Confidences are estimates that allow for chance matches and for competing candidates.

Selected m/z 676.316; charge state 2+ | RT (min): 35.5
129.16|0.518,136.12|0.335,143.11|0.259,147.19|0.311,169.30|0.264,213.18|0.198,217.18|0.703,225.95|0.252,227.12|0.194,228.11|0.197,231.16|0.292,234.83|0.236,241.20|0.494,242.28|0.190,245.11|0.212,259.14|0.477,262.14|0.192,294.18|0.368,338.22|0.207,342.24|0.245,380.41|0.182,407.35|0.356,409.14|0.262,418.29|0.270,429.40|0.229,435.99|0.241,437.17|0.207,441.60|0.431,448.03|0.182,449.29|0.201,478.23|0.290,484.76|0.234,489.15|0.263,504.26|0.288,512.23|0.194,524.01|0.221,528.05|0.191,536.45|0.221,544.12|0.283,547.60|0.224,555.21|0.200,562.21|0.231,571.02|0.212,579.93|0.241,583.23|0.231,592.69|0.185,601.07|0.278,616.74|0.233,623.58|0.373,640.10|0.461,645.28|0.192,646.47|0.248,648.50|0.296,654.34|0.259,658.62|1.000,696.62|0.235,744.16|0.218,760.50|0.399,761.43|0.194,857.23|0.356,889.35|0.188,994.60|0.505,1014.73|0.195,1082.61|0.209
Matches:
  EEVSM(ox)NPAALM(ox)K (confidence 99%)
Chemical formula: C55H94N14O21S2
Calculated monoisotopic mass: 1350.6159 Da
Matched intensity: 26%
Backbone bonds with an ion: 8 of 11
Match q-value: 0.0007
Stretches of unproven order: S4-M5, P7-A8
Fragment assignments: y(1) (147.19), y(2) (294.18), y(3) (407.35), y(4) (478.23), y(6) (646.47), y(7) (760.50), y(9) (994.60), y(10)^2 (547.60), b(2) (259.14), y(1)-18 (129.16), b(2)-18 (241.20), a(2) (231.16), y(7) iso1 (761.43)

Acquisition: Digestion enzyme: trypsin. Frag. method: HCD. MS2 resolution: low (0.5 m/z tolerance).